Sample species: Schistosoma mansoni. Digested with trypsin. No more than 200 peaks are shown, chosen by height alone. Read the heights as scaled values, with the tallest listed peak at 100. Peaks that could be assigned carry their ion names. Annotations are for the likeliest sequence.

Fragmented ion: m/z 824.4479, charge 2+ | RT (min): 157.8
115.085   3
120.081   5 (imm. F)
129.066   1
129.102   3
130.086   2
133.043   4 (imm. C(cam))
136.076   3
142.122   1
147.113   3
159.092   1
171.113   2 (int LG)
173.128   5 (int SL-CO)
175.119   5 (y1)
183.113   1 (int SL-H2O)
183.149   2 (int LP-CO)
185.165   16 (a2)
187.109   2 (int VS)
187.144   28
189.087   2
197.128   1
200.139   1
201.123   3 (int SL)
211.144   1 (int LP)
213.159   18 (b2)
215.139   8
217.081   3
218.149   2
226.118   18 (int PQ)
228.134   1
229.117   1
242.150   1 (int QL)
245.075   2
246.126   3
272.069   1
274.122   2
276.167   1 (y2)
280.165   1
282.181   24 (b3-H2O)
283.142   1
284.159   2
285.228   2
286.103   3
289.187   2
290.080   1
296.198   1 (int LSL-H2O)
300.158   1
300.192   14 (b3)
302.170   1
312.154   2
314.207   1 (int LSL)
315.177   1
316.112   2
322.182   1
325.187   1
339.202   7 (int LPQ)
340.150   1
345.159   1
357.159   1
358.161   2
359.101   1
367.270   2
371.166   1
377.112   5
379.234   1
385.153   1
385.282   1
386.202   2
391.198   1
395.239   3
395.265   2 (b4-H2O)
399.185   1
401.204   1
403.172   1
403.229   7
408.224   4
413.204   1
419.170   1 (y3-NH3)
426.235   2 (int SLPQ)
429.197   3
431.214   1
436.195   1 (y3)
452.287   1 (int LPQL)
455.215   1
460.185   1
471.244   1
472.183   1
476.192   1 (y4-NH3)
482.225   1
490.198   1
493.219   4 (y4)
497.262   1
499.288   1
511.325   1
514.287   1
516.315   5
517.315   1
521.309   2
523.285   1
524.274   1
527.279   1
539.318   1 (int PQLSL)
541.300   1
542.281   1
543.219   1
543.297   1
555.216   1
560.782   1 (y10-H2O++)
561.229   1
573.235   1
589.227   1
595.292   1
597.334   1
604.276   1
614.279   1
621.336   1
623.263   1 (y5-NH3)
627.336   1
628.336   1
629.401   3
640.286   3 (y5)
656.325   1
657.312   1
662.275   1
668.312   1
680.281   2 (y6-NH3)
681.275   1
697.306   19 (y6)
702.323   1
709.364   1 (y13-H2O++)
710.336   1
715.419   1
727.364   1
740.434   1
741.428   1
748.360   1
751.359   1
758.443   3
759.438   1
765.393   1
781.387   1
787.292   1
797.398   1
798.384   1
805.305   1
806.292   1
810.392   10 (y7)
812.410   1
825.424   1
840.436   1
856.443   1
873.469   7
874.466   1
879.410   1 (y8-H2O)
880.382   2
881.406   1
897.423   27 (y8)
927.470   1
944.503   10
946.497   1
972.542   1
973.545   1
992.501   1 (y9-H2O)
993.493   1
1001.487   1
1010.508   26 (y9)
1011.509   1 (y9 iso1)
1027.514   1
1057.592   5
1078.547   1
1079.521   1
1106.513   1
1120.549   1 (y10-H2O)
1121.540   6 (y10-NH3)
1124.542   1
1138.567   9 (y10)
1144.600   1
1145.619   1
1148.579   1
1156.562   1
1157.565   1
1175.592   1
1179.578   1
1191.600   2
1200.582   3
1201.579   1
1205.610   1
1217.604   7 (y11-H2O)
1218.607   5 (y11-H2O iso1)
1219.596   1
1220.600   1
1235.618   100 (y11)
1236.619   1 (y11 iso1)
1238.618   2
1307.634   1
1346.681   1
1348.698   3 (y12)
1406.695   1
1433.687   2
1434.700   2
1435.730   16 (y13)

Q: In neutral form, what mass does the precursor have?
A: That works out to 1646.881 Da: (m/z − 1.00728) × 2.

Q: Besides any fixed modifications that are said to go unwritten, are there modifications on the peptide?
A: Yes, the peptide carries carbamidomethylation on C13.

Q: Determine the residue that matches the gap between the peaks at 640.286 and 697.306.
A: The distance between the peaks is 57.020, which fits the residue mass of glycine (G), 57.021.

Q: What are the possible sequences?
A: LVSLPQLSLGFGC(cam)TR (0.99)
Apparently also in the isolation window: TISEC(cam)LADELLNAAK/2 at m/z 824.41, with 147.113 [y1], 215.139 [b2], 218.149 [y2], 289.187 [y3], 302.170 [b3], 403.229 [y4], 431.214 [b4], 516.315 [y5], 629.401 [y6], 758.443 [y7], 873.469 [y8], 944.503 [y9], 1057.592 [y10], 1433.687 [y13]